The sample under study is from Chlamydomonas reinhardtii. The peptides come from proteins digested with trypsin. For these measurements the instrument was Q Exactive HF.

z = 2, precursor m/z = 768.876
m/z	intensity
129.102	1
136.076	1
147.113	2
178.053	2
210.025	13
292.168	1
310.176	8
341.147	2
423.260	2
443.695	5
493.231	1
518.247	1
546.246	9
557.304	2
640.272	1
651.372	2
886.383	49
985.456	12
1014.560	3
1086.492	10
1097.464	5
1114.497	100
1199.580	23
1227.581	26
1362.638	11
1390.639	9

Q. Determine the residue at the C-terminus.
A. Lysine, symbol K.

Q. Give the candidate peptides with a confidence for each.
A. RGAC[Carbamidomethyl]TPQDVEIYK
Confidence: 99%
Close rivals: -

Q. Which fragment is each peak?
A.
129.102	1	y1-H2O
136.076	1	imm Y
147.113	2	y1
178.053	2	unassigned
210.025	13	unassigned
292.168	1	y2-H2O
310.176	8	y2
341.147	2	int PQD
423.260	2	y3
443.695	5	b8^2
493.231	1	b9^2
518.247	1	a5
546.246	9	b5
557.304	2	unassigned
640.272	1	unassigned
651.372	2	y5
886.383	49	b8
985.456	12	b9
1014.560	3	unassigned
1086.492	10	unassigned
1097.464	5	b10-NH3
1114.497	100	b10
1199.580	23	a11
1227.581	26	b11
1362.638	11	y12-H2O
1390.639	9	b12

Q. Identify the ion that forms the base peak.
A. m/z 1114.497 corresponds to b10, i.e. the first 10 residues (RGACTPQDVE), charge 1+.